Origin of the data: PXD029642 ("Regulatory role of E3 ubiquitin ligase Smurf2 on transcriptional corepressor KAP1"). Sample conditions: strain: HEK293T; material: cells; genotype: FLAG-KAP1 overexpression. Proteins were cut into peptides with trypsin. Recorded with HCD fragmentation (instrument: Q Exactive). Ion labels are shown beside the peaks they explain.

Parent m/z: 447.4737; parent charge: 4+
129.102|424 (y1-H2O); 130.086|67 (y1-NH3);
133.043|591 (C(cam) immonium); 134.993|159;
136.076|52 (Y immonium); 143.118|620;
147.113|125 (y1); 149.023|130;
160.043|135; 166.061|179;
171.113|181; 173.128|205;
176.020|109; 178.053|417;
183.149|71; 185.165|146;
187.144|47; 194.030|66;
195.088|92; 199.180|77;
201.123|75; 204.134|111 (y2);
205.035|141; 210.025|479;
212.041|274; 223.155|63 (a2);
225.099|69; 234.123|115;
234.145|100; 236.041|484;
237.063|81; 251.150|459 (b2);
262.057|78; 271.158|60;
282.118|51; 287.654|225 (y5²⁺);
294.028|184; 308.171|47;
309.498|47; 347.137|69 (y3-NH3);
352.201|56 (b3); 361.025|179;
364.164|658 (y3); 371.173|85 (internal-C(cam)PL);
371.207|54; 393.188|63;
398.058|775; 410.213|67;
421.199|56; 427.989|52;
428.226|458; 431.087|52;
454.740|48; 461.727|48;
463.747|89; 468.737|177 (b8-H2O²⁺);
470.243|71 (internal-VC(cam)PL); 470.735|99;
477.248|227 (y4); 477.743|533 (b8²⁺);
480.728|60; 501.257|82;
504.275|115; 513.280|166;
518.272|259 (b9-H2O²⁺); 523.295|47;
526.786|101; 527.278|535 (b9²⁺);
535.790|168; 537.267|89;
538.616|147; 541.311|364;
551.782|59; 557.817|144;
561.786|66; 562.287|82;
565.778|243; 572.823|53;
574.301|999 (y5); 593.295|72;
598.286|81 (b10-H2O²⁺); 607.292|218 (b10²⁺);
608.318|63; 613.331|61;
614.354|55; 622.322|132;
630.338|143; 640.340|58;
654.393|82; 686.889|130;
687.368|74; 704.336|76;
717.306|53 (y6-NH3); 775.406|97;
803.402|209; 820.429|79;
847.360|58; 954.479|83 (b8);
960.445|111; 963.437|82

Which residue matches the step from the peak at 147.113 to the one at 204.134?
Between the peaks lies a gap of 57.021, matching glycine (G), for which the residue mass is 57.021.

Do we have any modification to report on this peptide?
Yes. Mods: carbamidomethylation on C10 and carbamidomethylation on C13.

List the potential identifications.
IHTGERPYVC(cam)PLC(cam)GK
Chance of being right: 99%

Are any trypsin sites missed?
No missed cleavages.

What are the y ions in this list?
y1, y2, y3, y4 and y5.

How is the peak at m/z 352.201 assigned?
The peak at m/z 352.201 is b3: the first 3 residues (IHT), charge 1+.

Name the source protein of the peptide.
Zinc finger protein 250 (ZNF250, P15622), residues 304 to 318.